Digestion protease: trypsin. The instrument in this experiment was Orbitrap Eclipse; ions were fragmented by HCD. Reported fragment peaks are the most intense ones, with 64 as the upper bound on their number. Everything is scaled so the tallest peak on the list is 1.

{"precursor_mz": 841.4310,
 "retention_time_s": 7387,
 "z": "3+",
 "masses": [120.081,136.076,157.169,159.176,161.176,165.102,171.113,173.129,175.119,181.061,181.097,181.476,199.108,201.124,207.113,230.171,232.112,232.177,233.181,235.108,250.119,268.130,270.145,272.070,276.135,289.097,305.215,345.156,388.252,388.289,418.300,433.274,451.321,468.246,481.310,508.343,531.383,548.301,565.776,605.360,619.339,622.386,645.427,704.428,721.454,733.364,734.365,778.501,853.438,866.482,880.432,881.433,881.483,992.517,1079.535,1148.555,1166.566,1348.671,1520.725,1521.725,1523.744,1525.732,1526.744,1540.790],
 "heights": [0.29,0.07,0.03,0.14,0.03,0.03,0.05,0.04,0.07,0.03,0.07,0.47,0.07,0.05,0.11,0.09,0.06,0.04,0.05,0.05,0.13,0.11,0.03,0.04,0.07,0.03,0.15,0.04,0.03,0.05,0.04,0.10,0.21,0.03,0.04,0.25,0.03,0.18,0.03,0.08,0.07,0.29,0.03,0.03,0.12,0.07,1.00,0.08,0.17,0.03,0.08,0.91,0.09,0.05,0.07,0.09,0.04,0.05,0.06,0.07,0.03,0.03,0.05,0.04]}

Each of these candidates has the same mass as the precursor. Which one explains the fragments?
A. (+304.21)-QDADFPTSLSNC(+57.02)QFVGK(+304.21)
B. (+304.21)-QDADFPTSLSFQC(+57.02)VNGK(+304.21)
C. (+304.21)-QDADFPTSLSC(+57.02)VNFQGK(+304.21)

B; (+304.21)-QDADFPTSLSFQC(+57.02)VNGK(+304.21).

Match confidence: 99%
Peak annotations: 451.32 -> y1, 508.34 -> y2, 622.39 -> y3, 721.45 -> y4, 881.48 -> y5, 433.27 -> b1, 548.30 -> b2, 619.34 -> b3, 734.37 -> b4, 881.43 -> b5, 1079.54 -> b7, 1166.57 -> b8, 605.36 -> y3-NH3, 704.43 -> y4-NH3, 992.52 -> y6-NH3, 1148.56 -> b8-H2O, 1348.67 -> b10-H2O, 853.44 -> a5, 171.11 -> int(PT-CO), 173.13 -> int(SL-CO), 181.10 -> int(PT-H2O), 199.11 -> int(PT), 201.12 -> int(SL), 207.11 -> int(SF-CO), 235.11 -> int(SF), 276.14 -> int(FQ), 289.10 -> int(QC(+57.02)), 120.08 -> imm F, 305.22 -> cleaved tag